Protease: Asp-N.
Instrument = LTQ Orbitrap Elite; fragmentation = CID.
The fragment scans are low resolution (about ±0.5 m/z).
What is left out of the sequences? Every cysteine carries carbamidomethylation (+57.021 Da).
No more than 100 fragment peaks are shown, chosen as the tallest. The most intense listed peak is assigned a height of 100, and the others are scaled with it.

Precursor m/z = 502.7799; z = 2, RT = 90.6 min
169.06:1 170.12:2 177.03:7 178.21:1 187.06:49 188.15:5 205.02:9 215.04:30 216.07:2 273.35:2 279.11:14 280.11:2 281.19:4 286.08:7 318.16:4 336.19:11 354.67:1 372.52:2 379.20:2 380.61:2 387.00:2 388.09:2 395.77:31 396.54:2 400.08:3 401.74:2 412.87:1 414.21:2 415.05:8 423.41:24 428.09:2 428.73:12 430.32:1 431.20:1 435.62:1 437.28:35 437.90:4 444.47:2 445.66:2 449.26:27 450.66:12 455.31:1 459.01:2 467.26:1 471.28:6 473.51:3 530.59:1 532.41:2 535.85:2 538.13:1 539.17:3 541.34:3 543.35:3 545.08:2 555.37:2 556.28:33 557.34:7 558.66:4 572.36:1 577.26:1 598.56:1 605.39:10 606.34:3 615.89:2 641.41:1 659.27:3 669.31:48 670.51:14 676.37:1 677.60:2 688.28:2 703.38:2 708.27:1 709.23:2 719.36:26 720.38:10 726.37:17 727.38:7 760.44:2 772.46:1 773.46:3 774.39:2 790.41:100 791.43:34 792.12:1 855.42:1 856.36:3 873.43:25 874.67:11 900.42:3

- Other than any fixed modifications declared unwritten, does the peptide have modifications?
  No modifications to list.

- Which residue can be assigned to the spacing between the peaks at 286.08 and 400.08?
  Gap of 114.00 observed, consistent with residue mass 114.04 for asparagine (N).

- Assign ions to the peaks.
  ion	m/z
y2 +FL	279.11
y3 +G	336.19
y4 +I	449.26
y5 +R	605.39
y6 +N	719.36
y7 +A	790.41
y7++	395.77
b2 +DV	215.04
b3 +A	286.08
b4 +N	400.08
b5 +R	556.28
b6 +I	669.31
b7 +G	726.37
b8 +F	873.43
b8++	437.28
y3-H2O	318.16
y7-NH3	773.46
b5-NH3	539.17
b8-NH3	856.36
a2	187.06
b5 13C	557.34
y5 13C	606.34
b6 13C	670.51
y6 13C	720.38
b7 13C	727.38
y7-NH3 13C	774.39
y7 13C	791.43

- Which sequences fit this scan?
  DVANRIGFL
Assignment confidence: almost certain, 99%
Other possibilities: nothing close

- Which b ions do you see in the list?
  b2, b3, b4, b5, b6, b7 and b8.